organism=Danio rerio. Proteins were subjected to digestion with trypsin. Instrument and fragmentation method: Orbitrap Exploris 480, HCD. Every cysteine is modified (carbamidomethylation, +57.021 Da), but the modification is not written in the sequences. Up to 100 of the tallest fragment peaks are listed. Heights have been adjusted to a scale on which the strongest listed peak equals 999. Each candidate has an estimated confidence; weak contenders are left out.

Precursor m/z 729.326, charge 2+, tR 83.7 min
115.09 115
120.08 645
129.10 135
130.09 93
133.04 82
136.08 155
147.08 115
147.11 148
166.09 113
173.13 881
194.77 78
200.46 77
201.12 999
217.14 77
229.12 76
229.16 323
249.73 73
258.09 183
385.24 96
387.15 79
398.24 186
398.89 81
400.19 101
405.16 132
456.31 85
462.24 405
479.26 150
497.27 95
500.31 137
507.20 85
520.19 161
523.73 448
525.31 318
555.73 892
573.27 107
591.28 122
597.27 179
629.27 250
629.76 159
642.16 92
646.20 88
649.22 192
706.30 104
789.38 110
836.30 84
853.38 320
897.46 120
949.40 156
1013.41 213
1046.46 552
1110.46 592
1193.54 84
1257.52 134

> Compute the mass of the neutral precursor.
With 1.00728 as the proton mass, (m/z − 1.00728) × 2 = 1456.637 Da.

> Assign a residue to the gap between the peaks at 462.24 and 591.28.
Peak-to-peak difference 129.04; matches glutamate (E), residue mass 129.04.

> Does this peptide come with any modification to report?
Yep: oxidation on M11.

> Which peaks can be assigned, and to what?
147.11 y1 +K, 462.24 y4 +PAM[Oxidation], 591.28 y5 +E, 706.30 y6 +D, 853.38 y7 +F, 1013.41 y8 +C, 507.20 y8^2, 1110.46 y9 +P, 555.73 y9^2, 1257.52 y10 +F, 629.27 y10^2, 201.12 b2 +TV, 129.10 y1-H2O, 130.09 y1-NH3, 398.24 y4-CH4SO, 573.27 y5-H2O, 789.38 y7-CH4SO, 949.40 y8-CH4SO, 1046.46 y9-CH4SO, 523.73 y9-CH4SO^2, 597.27 y10-CH4SO^2, 173.13 a2, 258.09 internal PC, 405.16 internal FPC, 520.19 internal PCFD, 120.08 F immonium, 133.04 C(cam) immonium

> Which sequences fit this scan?
TVFPCFDEPAM[Oxidation]K
Confidence in the match: near certain, 99%

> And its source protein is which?
Alanyl (Membrane) aminopeptidase-like b isoform X1 (anpeplb, A0AC58HTJ3), residues 213 to 224.

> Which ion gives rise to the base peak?
m/z 201.12 is due to b2, that is, the first 2 residues (TV), charge 1+.

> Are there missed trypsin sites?
No.